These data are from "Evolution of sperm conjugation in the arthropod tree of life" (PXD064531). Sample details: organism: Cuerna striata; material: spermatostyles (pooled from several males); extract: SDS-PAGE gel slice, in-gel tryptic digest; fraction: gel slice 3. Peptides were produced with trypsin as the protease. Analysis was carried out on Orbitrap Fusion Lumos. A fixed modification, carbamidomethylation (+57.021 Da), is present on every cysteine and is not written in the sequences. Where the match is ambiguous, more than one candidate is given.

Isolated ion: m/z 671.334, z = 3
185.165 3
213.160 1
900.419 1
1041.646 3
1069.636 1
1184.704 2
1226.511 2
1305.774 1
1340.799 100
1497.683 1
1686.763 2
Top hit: IVISSNNNMNSIEWLQK with a sodium ion in place of a proton (+21.982 Da) (unlocalised), probability 0.40
Observed mass: 2010.980 Da
Fragment matches:
185.17  a2
213.16  b2
900.42  y15(2+)
1686.76  y14